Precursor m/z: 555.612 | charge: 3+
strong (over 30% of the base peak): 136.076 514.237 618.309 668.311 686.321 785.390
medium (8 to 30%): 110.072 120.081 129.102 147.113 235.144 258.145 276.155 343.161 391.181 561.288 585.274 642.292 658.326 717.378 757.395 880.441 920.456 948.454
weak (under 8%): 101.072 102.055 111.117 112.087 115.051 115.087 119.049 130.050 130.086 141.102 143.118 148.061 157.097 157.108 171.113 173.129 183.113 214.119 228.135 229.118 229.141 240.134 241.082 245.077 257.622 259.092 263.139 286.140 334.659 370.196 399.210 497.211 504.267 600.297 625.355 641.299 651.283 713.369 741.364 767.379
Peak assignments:
  101.072 imm. Q
  102.055 imm. E
  112.087 imm. R-NH3
  115.051 internal GG
  129.102 y1-H2O
  130.086 y1-NH3
  136.076 imm. Y
  143.118 internal GL-CO
  147.113 y1
  157.097 internal VG
  171.113 internal GL
  214.119 internal VGG
  228.135 internal GGL
  229.118 internal LD
  235.144 internal VY-CO
  245.077 internal DE
  257.622 b4^2+
  258.145 y2-H2O
  263.139 internal VY
  276.155 y2
  286.140 internal GLD
  334.659 b6-H2O^2+
  343.161 internal GGLD
  391.181 y3
  399.210 b3
  497.211 b4-NH3
  504.267 y4
  514.237 b4
  561.288 y5
  585.274 b5
  600.297 y6-H2O
  618.309 y6
  658.326 a6
  668.311 b6-H2O
  686.321 b6
  717.378 y7
  757.395 a7
  767.379 b7-H2O
  785.390 b7
  880.441 y8
  920.456 a8
  948.454 b8
Sequence: RNQDATVYVGGLDEK (99%)
Modified residues: none | Chemical formula: C70H113N21O26 | Theoretical neutral mass: 1663.8166 Da | Bonds covered: 12 of 14 | Taxon: Homo sapiens | Measured neutral mass: 1663.814 Da | Residues the ladder does not order: R1-Q3

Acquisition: The sample was sourced from Homo sapiens. Experimental condition: material: cells; method: Q Exactive LC-MS/MS. Frag. method: HCD.